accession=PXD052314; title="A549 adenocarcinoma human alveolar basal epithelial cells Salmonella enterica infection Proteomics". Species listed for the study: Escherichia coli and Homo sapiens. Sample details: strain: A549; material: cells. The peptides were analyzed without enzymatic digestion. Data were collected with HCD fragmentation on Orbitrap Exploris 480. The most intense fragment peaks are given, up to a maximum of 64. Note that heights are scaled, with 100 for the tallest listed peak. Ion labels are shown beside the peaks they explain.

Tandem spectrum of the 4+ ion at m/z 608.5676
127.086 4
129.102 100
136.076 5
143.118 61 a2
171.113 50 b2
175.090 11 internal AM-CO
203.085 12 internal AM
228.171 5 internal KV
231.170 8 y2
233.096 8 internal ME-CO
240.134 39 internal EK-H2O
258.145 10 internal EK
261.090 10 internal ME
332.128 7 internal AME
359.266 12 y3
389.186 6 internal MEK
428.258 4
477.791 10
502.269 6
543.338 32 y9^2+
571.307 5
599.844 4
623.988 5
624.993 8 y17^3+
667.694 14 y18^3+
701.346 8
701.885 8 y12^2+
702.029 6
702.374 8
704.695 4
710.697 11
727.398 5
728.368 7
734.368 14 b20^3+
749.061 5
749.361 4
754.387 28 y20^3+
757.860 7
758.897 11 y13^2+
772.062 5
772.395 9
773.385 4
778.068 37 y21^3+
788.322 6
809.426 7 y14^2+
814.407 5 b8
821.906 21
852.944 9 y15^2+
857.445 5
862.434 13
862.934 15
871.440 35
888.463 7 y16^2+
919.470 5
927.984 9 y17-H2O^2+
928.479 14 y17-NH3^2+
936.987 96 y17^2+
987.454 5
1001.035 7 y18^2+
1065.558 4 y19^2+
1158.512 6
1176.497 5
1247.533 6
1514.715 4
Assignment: VAMEKPASTNSDDVRDEKVKVL (high)
Modifications: none
Theoretical neutral mass: 2430.2424 Da
Precursor error: -0.5 ppm
Bond coverage: 13 of 21
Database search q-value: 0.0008
Protein: Glucose-6-phosphate 1-dehydrogenase (G6PD, P11413)
Protein positions: 271-292
Organism: Homo sapiens